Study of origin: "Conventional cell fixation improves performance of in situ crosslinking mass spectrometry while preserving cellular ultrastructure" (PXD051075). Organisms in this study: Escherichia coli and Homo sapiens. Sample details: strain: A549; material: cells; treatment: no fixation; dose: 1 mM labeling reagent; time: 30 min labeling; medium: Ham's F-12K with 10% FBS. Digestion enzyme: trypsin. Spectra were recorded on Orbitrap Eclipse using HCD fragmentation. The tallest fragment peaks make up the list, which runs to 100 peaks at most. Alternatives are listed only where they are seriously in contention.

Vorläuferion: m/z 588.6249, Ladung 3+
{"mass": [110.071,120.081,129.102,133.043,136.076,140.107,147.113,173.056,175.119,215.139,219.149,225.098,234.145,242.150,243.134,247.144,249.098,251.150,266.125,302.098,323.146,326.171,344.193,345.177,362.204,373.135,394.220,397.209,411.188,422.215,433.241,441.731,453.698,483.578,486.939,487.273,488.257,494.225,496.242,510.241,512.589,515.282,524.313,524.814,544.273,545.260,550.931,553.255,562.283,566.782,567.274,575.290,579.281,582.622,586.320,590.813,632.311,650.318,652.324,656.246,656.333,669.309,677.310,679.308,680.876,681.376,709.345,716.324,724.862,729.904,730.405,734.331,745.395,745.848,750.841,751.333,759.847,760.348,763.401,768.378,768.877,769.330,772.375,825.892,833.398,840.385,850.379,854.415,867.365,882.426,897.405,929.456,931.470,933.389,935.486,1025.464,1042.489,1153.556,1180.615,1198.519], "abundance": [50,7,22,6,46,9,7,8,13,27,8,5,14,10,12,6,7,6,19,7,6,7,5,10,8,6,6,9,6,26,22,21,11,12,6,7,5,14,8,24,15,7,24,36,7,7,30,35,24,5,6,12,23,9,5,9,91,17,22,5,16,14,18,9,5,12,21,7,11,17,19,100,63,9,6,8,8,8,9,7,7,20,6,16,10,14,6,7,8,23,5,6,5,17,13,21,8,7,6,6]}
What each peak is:
* 175.119 = y1+ +R
* 488.257 = y4+ +QAN
* 575.290 = y5+ +S
* 632.311 = y6+ +G
* 745.395 = y7+ +L
* 441.731 = y8++ +H
* 1180.615 = y11+ +NAL
* 590.813 = y11++
* 656.333 = y12++ +M
* 724.862 = y13++ +H
* 483.578 = y13+++
* 768.378 = y14++ +S
* 512.589 = y14+++
* 825.892 = y15++ +N[Deamidated]
* 550.931 = y15+++
* 769.330 = b7+
* 510.241 = b9++ +LH
* 566.782 = b10++ +L
* 582.622 = prec-H2O+++
* 110.071 = immonium H
* 768.877 = y14++ 13C
Peptide call: LN[Deamidated]SHMNALHLGSQANR (confidence 0.98)
Modifications: deamidation on N2 | Chemical formula: C72H118N26O24S | Monoisotopic mass: 1762.8533 Da | Mass error: -0.2 ppm | Matched intensity: 30% | Bonds covered: 12 of 15 | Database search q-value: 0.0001 | From protein: Glucose-6-phosphate 1-dehydrogenase (G6PD, P11413) | Protein positions: 121-136 | Species: Homo sapiens | Observed mass: 1762.853 Da | Residues the ladder does not order: N6-A7, Q13-N15